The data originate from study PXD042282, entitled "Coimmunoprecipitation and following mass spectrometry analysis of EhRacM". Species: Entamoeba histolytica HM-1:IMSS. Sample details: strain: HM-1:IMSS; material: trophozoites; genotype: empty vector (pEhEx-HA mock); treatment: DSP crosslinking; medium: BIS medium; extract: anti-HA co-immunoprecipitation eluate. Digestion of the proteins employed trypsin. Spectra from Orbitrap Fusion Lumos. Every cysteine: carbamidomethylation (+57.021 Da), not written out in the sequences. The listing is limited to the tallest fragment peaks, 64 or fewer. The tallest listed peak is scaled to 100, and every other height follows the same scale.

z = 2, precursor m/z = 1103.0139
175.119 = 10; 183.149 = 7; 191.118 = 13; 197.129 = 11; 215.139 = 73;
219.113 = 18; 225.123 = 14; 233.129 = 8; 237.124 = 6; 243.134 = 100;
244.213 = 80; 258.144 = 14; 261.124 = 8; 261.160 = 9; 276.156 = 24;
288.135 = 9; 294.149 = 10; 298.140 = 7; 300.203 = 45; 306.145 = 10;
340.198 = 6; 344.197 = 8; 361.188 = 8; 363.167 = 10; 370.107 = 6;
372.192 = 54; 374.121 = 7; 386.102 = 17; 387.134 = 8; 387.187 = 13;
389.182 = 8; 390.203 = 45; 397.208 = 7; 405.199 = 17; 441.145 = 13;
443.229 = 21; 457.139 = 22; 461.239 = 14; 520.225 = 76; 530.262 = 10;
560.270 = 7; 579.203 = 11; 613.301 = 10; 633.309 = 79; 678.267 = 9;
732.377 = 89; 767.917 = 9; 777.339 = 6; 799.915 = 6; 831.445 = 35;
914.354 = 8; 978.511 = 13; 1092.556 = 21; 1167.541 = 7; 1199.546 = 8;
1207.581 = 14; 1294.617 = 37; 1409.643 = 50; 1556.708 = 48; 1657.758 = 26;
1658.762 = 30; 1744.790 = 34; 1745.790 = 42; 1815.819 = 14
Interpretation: ELFASTFDSDNFVVIDEEK
Probability: 99%
Formula: C99H145N21O36
Precursor error: -1.3 ppm
Backbone bonds with an ion: 16 of 18
Source protein: Leukocyte-endothelial cell adhesion molecule 3, putative (EHI_201200, C4M6P9)
Protein's organism: Entamoeba histolytica
Measured neutral mass: 2204.013 Da
Fragment matches: 191.118 [internal FA-28]; 215.139 [a2]; 219.113 [internal FA]; 225.123 [b2-18]; 243.134 [b2]; 258.144 [y2-18]; 261.160 [internal LF]; 276.156 [y2]; 288.135 [internal FAS-18]; 306.145 [internal FAS]; 361.188 [internal NFV]; 372.192 [b3-18]; 374.121 [internal DEE]; 387.187 [y3-18]; 390.203 [b3]; 405.199 [y3]; 443.229 [b4-18]; 461.239 [b4]; 520.225 [y4]; 530.262 [b5-18]; 633.309 [y5]; 732.377 [y6]; 831.445 [y7]; 978.511 [y8]; 1092.556 [y9]; 1207.581 [y10]; 1294.617 [y11]; 1409.643 [y12]; 1556.708 [y13]; 1657.758 [y14]; 1658.762 [y14+i]; 1744.790 [y15]; 1745.790 [y15+i]; 1815.819 [y16]